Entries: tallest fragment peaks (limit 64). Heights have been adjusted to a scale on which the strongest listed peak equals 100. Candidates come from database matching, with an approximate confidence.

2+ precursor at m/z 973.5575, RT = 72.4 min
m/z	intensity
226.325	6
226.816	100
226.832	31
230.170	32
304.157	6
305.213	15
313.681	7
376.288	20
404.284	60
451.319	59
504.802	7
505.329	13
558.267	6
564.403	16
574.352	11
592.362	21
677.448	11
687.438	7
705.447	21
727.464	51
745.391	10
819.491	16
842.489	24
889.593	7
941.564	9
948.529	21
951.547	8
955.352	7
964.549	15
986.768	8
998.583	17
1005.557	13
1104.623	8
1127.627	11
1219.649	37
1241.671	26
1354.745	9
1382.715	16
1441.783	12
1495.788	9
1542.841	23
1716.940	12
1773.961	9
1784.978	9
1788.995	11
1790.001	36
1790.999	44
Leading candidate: [+304.2071]-VTSINEGVDYLK[+304.2071] (firm, 99%)
Modified residues: a TMTpro tag on the N-terminus and a TMTpro tag on K12
Explained intensity: 62%
Bond coverage: 11 of 11
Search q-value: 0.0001
From protein: Uncharacterized protein (Bd2744, Q6MJM8)
Position in protein: 279-290
Taxon: Bdellovibrio bacteriovorus
Measured neutral mass: 1945.100 Da
Order not shown by the fragments: none
Ion assignments: y(1) at 451.319 | y(2) at 564.403 | y(3) at 727.464 | y(4) at 842.489 | y(5) at 941.564 | y(6) at 998.583 | y(7) at 1127.627 | y(8) at 1241.671 | y(9) at 1354.745 | y(10) at 1441.783 | y(11) at 1542.841 | b(1) at 404.284 | b(2) at 505.329 | b(3) at 592.362 | b(4) at 705.447 | b(5) at 819.491 | b(6) at 948.529 | b(7) at 1005.557 | b(8) at 1104.623 | b(9) at 1219.649 | b(10) at 1382.715 | b(11) at 1495.788 | b(3)-H2O at 574.352 | b(4)-H2O at 687.438 | a(1) at 376.288 | a(4) at 677.448 | prec-H2O++ at 964.549 | intact tag at 305.213

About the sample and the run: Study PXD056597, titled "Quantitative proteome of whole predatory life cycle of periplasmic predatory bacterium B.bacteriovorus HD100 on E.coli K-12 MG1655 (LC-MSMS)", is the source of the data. The sample was sourced from Bdellovibrio bacteriovorus HD100. The study measures the proteome of the predatory bacterium Bdellovibrio bacteriovorus HD100 across its whole predatory life cycle on Escherichia coli K-12 MG1655 prey, sampling from 15 min to 7 h after mixing, plus attack-phase predator and prey-only controls. Each biological replicate (five in total) was TMTpro 18-plex labelled with a pooled reference, then fractionated at high pH before LC-MS/MS. Experimental condition: strain: HD100 and K-12 MG1655; material: cell pellet; genotype: wild type; medium: Ca/HEPES buffer. Proteins were cut into peptides with trypsin. Mass spectrometer: Orbitrap Fusion Lumos.